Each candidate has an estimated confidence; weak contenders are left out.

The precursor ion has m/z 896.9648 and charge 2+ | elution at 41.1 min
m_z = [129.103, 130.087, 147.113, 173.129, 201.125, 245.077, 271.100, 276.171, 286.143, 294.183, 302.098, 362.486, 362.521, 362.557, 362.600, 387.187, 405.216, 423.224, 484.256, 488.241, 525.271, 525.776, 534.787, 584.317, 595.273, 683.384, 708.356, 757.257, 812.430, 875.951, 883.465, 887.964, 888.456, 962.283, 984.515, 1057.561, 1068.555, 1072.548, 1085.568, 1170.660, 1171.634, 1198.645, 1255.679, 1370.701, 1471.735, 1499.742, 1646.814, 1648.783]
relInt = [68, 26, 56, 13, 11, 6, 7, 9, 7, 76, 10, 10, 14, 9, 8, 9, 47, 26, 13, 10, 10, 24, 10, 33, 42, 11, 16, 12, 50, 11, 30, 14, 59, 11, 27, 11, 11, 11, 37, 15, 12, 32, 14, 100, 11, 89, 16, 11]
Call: RIGQEVEATTLGDEFK
P(correct): 0.99
Next best: none
Chemical formula: C77H125N21O28; Theoretical neutral mass: 1791.9003 Da; Mass error: +8.2 ppm; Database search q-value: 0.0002; Source protein: Small ribosomal subunit protein eS6 (rps6, Q54UU3); Protein positions: 31-46; Organism: Dictyostelium discoideum; Observed mass: 1791.915 Da; Order not fixed by the main ion series: R1-E5
Explained peaks: 147.113 = y1; 294.183 = y2; 423.224 = y3; 595.273 = y5; 708.356 = y6; 584.317 = b5; 683.384 = b6; 812.430 = b7; 883.465 = b8; 984.515 = b9; 1085.568 = b10; 1198.645 = b11; 1255.679 = b12; 1370.701 = b13; 1499.742 = b14; 1646.814 = b15; 129.103 = y1-H2O; 130.087 = y1-NH3; 276.171 = y2-H2O; 405.216 = y3-H2O; 1057.561 = a10; 1170.660 = a11; 1471.735 = a14; 887.964 = p-H2O++; 888.456 = p-NH3++; 245.077 = DE internal; 286.143 = LGD internal; 302.098 = GDE internal; 387.187 = TLGD internal

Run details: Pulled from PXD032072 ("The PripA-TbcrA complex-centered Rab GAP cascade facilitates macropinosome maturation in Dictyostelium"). Material from Dictyostelium discoideum was analysed. Protein cleavage by trypsin. Fragmentation by HCD; spectra measured on Q Exactive.